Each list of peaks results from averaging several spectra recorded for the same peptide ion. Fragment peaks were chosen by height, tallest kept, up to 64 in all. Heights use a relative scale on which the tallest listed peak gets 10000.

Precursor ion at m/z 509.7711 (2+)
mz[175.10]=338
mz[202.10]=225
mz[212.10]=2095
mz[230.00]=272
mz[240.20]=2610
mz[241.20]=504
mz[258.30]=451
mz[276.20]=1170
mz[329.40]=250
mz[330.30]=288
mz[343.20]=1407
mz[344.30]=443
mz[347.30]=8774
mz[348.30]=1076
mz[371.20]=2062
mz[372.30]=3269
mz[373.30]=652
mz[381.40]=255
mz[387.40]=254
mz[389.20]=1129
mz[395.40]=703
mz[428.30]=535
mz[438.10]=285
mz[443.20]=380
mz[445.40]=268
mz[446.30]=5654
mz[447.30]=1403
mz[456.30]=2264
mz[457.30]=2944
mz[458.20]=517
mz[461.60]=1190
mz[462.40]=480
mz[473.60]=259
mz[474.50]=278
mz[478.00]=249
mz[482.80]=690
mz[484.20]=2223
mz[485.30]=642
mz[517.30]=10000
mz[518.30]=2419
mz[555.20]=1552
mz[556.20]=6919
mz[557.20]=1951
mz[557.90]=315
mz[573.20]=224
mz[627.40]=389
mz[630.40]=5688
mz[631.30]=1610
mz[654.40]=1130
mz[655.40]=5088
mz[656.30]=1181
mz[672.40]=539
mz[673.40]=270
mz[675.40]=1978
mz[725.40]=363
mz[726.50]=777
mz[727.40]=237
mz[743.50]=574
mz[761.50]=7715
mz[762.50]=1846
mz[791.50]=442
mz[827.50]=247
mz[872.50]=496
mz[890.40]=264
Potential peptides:
1) QEMLAVATR, 99%
Mods: none; Formula: C42H75N13O14S; Monoisotopic mass: 1017.5277 Da; Intensity explained: 59%; Bond coverage: 7 of 8; Taxon: Escherichia coli; Residues the ladder does not order: Q1-E2
Ion assignments: 517.30 is y5, 347.30 is y3, 761.50 is y7, 630.40 is y6, 446.30 is y4, 240.20 is b2-H2O, 518.30 is y5 13C, 484.20 is b4-H2O, 371.20 is b3-H2O, 762.50 is y7 13C, 631.30 is y6 13C, 555.20 is b5-H2O, 447.30 is y4 13C, 276.20 is y2, 654.40 is b6-H2O, 389.20 is b3, 672.40 is b6, 428.30 is y4-H2O, 872.50 is y8-H2O, 725.40 is b7-H2O, 175.10 is y1, 330.30 is y3-NH3, 673.40 is b6 13C, 827.50 is b8-NH3, 573.20 is b5

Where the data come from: This one is from Escherichia coli. For these spectra the fragmentation method was CID. Low-resolution MS/MS; allow 0.5 m/z on fragment masses.